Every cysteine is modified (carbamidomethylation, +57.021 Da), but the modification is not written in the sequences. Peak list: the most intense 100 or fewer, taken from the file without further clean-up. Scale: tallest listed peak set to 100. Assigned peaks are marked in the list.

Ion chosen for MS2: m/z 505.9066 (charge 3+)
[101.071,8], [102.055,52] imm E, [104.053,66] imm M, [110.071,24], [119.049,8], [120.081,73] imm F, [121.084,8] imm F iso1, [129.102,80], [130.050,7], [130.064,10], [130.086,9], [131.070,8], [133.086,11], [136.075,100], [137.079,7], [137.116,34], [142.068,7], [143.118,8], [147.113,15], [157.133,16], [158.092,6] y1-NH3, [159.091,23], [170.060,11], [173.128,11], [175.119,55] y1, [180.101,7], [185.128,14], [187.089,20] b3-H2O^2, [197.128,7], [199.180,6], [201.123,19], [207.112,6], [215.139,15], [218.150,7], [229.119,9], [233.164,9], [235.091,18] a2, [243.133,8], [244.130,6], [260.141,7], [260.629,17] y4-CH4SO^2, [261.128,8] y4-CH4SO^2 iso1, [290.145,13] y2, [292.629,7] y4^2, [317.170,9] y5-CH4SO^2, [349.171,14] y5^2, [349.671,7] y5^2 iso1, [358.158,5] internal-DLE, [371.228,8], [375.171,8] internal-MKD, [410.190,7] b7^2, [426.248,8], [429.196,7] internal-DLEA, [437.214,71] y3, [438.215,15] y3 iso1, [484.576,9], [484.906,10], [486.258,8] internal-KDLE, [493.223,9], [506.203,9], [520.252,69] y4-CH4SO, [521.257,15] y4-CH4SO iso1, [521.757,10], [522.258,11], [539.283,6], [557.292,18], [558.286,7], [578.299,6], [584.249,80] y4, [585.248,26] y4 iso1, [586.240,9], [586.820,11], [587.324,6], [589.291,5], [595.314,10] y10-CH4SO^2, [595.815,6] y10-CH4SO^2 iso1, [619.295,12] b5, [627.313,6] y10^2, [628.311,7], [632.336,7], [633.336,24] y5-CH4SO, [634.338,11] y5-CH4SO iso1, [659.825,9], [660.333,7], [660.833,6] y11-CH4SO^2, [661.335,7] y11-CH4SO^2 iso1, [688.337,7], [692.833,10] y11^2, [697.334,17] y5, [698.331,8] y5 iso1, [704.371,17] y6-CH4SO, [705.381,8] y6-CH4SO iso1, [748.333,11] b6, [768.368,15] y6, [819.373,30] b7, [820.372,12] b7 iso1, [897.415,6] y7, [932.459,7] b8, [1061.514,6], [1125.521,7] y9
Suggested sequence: MMKDLEALM(ox)FDR (0.99)
Mods: oxidation on M9
Molecular formula: C64H106N16O20S3
Calculated monoisotopic mass: 1514.6931 Da
Mass error: +3.2 ppm
Observed mass: 1514.698 Da

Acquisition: organism=Homo sapiens. Recorded for this sample: material: prostate tissue (FFPE radical prostatectomy); extract: whole cell protein extract, SAX fractionated; method: Super-SILAC spike-in reference, Q Exactive. Protease for the digest: trypsin. Dissociation method: HCD.